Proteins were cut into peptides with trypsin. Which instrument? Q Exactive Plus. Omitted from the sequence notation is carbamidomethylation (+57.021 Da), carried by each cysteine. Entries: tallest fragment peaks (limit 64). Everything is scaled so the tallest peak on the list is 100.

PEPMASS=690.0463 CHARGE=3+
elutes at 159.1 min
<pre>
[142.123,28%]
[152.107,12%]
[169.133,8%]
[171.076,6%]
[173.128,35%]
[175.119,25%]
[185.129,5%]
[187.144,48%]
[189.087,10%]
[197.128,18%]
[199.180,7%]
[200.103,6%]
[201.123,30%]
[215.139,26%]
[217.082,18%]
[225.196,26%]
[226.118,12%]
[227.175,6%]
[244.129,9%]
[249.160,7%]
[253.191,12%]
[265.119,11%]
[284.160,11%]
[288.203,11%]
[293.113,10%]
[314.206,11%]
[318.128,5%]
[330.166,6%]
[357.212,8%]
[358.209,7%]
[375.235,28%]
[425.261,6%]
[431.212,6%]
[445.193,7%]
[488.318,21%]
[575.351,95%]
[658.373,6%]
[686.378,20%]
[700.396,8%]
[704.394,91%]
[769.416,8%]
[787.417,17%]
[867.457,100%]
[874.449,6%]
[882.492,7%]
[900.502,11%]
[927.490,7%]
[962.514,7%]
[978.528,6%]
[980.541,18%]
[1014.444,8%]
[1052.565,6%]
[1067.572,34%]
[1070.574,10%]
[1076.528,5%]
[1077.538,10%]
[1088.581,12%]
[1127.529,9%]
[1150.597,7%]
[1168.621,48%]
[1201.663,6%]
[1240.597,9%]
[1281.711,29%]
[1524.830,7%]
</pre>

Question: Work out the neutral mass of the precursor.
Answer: 2067.117 Da, from (m/z − 1.00728) × 3.

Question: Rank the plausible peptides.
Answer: LTSELDKLTSLYESLSLR 0.99

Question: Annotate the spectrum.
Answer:
* 175.12 = y1
* 288.20 = y2
* 375.24 = y3
* 488.32 = y4
* 575.35 = y5
* 704.39 = y6
* 867.46 = y7
* 980.54 = y8
* 1067.57 = y9
* 1168.62 = y10
* 1281.71 = y11
* 1524.83 = y13
* 927.49 = y16²⁺
* 215.14 = b2
* 431.21 = b4
* 787.42 = b7
* 900.50 = b8
* 1088.58 = b10
* 1201.66 = b11
* 358.21 = y3-NH3
* 686.38 = y6-H2O
* 197.13 = b2-H2O
* 284.16 = b3-H2O
* 769.42 = b7-H2O
* 882.49 = b8-H2O
* 1070.57 = b10-H2O
* 187.14 = a2
* 171.08 = internal TS-H2O
* 173.13 = internal SL-CO
* 189.09 = internal TS
* 201.12 = internal SL
* 217.08 = internal SE
* 244.13 = internal DK
* 265.12 = internal YE-CO
* 293.11 = internal YE
* 314.21 = internal LSL
* 318.13 = internal TSE
* 330.17 = internal SEL
* 357.21 = internal LDK
* 445.19 = internal SELD

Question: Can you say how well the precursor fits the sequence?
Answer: We calculate m/z 690.0439, so the error is +3.4 ppm.

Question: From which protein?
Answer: Serine/threonine-protein kinase MRCK alpha (Cdc42bpa, Q3UU96), residues 779 to 796.